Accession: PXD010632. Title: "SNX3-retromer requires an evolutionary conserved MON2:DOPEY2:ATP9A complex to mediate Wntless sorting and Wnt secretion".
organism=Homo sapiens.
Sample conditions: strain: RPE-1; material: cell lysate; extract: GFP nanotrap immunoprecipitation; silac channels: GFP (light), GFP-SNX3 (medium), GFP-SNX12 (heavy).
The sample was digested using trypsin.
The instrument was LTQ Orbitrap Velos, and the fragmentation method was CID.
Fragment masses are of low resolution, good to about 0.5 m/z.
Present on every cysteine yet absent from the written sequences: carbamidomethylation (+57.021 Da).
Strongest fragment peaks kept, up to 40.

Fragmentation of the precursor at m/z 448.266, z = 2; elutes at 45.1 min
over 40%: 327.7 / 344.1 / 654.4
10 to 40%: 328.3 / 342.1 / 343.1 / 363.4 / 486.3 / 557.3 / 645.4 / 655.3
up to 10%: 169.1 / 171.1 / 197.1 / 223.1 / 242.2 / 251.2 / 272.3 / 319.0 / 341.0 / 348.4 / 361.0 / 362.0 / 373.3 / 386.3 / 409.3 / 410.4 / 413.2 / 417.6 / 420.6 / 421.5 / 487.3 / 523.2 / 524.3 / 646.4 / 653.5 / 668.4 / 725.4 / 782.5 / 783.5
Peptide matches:
1) LGAPALTSR(+10), probability 99%
Modifications: a heavy SILAC label on R9
Formula: C32[13C]6H68N8[15N]4O12
Calculated mass: 894.5162 Da
Explained intensity: 47%
Cleavages seen: 7 of 8
Protein match: Serine hydroxymethyltransferase, mitochondrial (SHMT2, P34897)
Position in protein: 426-434
Taxon: Homo sapiens
Assigned peaks:
171.1	b2
242.2	b3
272.3	y2
327.7	y6^2
363.4	y7^2
373.3	y3
410.4	b5
486.3	y4
487.3	y4 isotope
523.2	b6
557.3	y5
654.4	y6
655.3	y6 isotope
725.4	y7
782.5	y8
783.5	y8 isotope